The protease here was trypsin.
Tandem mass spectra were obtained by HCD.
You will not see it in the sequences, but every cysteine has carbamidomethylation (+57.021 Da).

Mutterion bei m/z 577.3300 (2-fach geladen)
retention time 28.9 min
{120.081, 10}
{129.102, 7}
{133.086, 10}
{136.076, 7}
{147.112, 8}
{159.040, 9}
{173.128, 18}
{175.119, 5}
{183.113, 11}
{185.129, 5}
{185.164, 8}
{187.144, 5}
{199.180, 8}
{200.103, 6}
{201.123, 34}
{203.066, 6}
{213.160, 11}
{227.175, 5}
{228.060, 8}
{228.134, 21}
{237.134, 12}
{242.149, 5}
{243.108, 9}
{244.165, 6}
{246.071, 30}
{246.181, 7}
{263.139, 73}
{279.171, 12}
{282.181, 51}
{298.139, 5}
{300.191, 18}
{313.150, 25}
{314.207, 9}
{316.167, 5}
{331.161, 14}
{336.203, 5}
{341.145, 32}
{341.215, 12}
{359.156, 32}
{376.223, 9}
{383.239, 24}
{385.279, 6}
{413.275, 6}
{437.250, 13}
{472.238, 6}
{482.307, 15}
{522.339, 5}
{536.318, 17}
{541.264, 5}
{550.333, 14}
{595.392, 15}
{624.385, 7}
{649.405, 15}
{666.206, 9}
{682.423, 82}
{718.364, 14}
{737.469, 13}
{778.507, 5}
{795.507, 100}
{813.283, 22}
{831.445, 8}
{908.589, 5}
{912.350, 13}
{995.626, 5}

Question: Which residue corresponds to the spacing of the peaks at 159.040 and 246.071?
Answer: The residue mass of serine (S) is 87.032, which matches the gap of 87.031.

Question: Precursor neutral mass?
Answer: A neutral mass of 1152.645 Da follows from (m/z − 1.00728) × 2.

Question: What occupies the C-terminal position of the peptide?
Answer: Lysine, written K.

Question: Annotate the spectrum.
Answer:
m/z 129.10: y1-H2O+
m/z 147.11: y1+
m/z 159.04: b1+
m/z 228.06: b2-H2O+
m/z 246.07: b2+
m/z 246.18: y2+
m/z 282.18: internal-SIV-H2O
m/z 300.19: internal-SIV
m/z 314.21: internal-SIL
m/z 331.16: a3+
m/z 336.20: internal-VHV
m/z 341.15: b3-H2O+
m/z 359.16: b3+
m/z 383.24: y3+
m/z 413.28: internal-LSIV
m/z 437.25: internal-SIVH
m/z 472.24: b4+
m/z 482.31: y4+
m/z 541.26: b5-H2O+
m/z 595.39: y5+
m/z 682.42: y6+
m/z 795.51: y7+
m/z 908.59: y8+
m/z 995.63: y9+

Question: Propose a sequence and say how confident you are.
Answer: (+43.01)-DSILSIVHVK
Match confidence: 99%

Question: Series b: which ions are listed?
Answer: b1, b2, b3 and b4.

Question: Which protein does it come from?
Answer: C-Jun-amino-terminal kinase-interacting protein 4 (SPAG9, O60271), residues 1001 to 1010.

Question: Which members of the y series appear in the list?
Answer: y1, y2, y3, y4, y5, y6, y7, y8 and y9.